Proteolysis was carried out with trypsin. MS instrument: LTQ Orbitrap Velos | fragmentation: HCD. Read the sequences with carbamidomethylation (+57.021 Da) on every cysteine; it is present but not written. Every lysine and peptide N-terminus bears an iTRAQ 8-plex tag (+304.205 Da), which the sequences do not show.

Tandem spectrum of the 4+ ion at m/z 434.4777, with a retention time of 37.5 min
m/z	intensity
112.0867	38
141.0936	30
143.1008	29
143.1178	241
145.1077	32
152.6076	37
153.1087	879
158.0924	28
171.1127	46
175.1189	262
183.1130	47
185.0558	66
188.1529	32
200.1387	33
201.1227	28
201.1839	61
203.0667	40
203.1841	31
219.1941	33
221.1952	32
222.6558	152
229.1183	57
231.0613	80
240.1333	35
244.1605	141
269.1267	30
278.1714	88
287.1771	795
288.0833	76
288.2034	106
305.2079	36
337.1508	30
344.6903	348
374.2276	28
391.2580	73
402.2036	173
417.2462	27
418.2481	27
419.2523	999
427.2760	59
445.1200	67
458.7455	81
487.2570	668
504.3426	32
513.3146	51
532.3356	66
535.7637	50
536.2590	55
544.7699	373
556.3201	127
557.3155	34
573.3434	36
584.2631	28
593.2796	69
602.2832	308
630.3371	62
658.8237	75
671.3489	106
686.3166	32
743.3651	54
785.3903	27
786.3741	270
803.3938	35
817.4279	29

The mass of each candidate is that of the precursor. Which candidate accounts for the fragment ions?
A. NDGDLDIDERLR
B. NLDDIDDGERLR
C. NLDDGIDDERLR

Answer: C
Series b and y, matched ions: 9 for A, 11 for B and 15 for C.

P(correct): 99%
Peak assignments: y1 175.1189; y2 288.2034; y3(2+) 222.6558; y4 573.3434; y4(2+) 287.1771; y5(2+) 344.6903; y6 803.3938; y6(2+) 402.2036; y7(2+) 458.7455; y8(2+) 487.2570; y9(2+) 544.7699; y10(2+) 602.2832; y11(2+) 658.8237; b1 419.2523; b2 532.3356; y1-NH3 158.0924; y3-NH3 427.2760; y4-NH3 556.3201; y4-H2O(2+) 278.1714; y5-NH3 671.3489; y6-H2O 785.3903; y6-NH3 786.3741; y9-H2O(2+) 535.7637; y9-NH3(2+) 536.2590; y10-H2O(2+) 593.2796; b3-NH3 630.3371; a1 391.2580; a2 504.3426; GI-CO internal 143.1178; GI internal 171.1127; LD-CO internal 201.1227; DD-CO internal 203.0667; LD internal 229.1183; DD internal 231.0613; DDG internal 288.0833; R-NH3 immonium 112.0867; whole tag 305.2079; y4-NH3 13C 557.3155